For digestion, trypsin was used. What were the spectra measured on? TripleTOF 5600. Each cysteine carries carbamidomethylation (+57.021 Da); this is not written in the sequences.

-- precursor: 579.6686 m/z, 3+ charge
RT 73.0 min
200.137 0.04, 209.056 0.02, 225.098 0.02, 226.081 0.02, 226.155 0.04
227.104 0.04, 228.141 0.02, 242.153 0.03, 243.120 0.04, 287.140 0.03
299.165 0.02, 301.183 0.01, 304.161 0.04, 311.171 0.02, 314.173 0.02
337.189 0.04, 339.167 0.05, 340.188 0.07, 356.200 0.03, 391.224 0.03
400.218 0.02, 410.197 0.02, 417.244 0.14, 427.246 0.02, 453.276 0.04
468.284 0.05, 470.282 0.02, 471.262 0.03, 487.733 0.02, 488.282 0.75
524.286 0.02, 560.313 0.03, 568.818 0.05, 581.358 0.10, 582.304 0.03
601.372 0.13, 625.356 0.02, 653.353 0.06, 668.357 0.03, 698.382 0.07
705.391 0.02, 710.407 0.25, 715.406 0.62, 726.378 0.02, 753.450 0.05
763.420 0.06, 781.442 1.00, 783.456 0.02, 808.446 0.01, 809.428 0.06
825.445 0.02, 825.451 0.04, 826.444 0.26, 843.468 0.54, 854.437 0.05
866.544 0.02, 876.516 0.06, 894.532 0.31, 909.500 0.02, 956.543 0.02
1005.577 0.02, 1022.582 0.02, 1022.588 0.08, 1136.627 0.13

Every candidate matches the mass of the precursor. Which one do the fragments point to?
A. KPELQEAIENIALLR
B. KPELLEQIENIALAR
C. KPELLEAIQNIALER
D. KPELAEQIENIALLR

C

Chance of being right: 99%
Explained peaks:
mz,ion
304.161,y2
417.244,y3
488.282,y4
601.372,y5
301.183,y5²⁺
715.406,y6
843.468,y7
956.543,y8
226.155,b2
468.284,b4
581.358,b5
710.407,b6
781.442,b7
391.224,b7²⁺
894.532,b8
1022.588,b9
1136.627,b10
568.818,b10²⁺
625.356,b11²⁺
287.140,y2-NH3
400.218,y3-NH3
471.262,y4-NH3
698.382,y6-NH3
825.451,y7-H2O
826.444,y7-NH3
337.189,b3-H2O
763.420,b7-H2O
876.516,b8-H2O
1005.577,b9-NH3
560.313,b10-NH3²⁺
753.450,a7
314.173,LEA internal
340.188,PEL internal
653.353,PELLEA internal